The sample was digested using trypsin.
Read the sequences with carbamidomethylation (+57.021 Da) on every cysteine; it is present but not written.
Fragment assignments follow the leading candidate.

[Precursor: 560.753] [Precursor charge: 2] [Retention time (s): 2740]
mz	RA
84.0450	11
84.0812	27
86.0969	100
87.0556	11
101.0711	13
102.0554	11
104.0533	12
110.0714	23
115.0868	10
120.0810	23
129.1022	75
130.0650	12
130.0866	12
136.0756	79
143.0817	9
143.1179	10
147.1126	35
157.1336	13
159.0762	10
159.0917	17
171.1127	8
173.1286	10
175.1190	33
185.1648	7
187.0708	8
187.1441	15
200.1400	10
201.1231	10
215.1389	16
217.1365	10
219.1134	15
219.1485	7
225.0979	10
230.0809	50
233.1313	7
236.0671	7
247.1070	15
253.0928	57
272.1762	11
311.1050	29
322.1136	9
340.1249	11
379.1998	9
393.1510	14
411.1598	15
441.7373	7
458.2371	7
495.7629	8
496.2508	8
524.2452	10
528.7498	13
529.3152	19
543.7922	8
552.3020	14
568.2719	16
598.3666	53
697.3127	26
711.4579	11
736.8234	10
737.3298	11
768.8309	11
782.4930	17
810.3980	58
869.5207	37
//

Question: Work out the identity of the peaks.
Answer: 86.0969 is imm L/I, 136.0756 is imm Y, 810.3980 is y6, 175.1190 is y1, 311.1050 is b2, 697.3127 is y5, 568.2719 is y4, 247.1070 is b2-CH4SO, 528.7498 is prec-CH4SO²⁺, 104.0533 is imm M, 102.0554 is imm E, 84.0450 is imm E-H2O

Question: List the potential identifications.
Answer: YM(ox)IETYER (almost certain, 99%)
Likely interfering peptide: DHSAIPVINR (2+), giving 253.0928 is b2, 340.1249 is b3, 411.1598 is b4, 524.2452 is b5, 598.3666 is y5, 869.5207 is y8